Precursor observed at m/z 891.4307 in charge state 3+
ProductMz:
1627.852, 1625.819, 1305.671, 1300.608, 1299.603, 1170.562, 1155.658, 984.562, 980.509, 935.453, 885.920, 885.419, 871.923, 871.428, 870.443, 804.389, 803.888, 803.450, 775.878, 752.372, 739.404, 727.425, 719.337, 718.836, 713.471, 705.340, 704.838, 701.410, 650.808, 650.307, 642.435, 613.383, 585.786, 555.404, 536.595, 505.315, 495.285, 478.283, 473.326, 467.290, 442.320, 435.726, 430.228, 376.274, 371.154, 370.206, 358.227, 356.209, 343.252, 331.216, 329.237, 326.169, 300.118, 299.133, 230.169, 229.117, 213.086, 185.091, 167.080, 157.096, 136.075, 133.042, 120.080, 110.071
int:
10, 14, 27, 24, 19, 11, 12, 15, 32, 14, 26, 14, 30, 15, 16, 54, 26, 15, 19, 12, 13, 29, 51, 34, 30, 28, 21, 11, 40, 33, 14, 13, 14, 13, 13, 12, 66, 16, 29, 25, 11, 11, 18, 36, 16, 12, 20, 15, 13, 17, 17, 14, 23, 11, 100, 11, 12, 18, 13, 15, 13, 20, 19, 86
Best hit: [TMT6plex]-AGHPFMWNEHLGYVLTC[Carbamidomethyl]PSNL
Match confidence: high, 99%
PTMs: a TMT 6/10/11-plex tag on the N-terminus and carbamidomethylation on C17; Formula: C119[13C]4H179N30[15N]O32S2; Explained intensity: 54%; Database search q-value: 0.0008; Specificity: one end was not made by the enzyme; Residues whose order the peaks leave open: A1-G2, P4-F5, W7-N8, L11-G12, L15-C17, P18-L21
Marked peaks: 430.228 (y4), 804.389 (y7), 358.227 (b2), 495.285 (b3), 739.404 (b5), 370.206 (b5^2), 870.443 (b6), 435.726 (b6^2), 1170.562 (b8), 585.786 (b8^2), 1299.603 (b9), 650.307 (b9^2), 718.836 (b10^2), 803.888 (b12^2), 885.419 (b13^2), 229.117 (y2-17), 467.290 (a3), 299.133 (int(PSN)), 110.071 (imm(H)), 120.080 (imm(F)), 133.042 (imm(C(cam))), 136.075 (imm(Y)), 230.169 (intact tag), 650.808 (b9^2 isotope), 719.337 (b10^2 isotope), 885.920 (b13^2 isotope), 1300.608 (b9 isotope)

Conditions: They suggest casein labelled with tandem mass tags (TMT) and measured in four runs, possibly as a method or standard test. The protease here was trypsin. MS2 fragmentation method: HCD.